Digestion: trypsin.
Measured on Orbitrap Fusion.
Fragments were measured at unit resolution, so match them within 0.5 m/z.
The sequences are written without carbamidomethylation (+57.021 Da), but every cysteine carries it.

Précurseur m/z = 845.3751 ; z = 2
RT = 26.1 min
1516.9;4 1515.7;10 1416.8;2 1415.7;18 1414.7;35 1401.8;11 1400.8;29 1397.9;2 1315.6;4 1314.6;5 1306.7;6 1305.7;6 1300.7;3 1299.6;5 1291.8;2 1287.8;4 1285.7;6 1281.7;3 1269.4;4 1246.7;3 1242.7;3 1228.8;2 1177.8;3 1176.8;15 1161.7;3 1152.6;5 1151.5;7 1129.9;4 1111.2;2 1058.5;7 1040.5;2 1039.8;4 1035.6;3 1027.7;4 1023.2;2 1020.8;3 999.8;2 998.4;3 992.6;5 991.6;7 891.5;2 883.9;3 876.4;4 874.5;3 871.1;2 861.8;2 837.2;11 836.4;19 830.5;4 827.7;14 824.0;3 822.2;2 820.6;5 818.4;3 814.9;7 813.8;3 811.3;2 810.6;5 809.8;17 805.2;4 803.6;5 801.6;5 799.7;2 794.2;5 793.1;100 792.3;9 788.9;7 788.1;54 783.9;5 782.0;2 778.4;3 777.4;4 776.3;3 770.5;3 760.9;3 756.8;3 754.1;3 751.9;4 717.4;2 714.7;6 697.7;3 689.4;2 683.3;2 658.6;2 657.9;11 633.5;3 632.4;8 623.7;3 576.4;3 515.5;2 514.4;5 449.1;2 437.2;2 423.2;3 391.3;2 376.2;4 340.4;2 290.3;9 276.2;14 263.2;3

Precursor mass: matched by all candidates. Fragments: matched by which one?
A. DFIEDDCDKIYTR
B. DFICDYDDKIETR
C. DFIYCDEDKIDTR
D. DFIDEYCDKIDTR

C
Count of matched b and y ions: 9 for A, 14 for B, 18 for C and 13 for D.

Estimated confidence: 99%
Interpreted peaks: 276.2 [y2 +TR], 391.3 [y3 +D], 632.4 [y5 +KI], 991.6 [y8 +DED], 1151.5 [y9 +C], 1314.6 [y10 +Y], 657.9 [y10++], 788.1 [y12++ +FI], 263.2 [b2 +DF], 376.2 [b3 +I], 1058.5 [b8], 1299.6 [b10 +KI], 1414.7 [b11 +D], 1515.7 [b12 +T], 1040.5 [b8-H2O], 836.4 [precursor-H2O++], 633.5 [y5 13C], 992.6 [y8 13C], 1152.6 [y9 13C], 1300.7 [b10 13C], 1315.6 [y10 13C], 1415.7 [b11 13C], 1516.9 [b12 13C]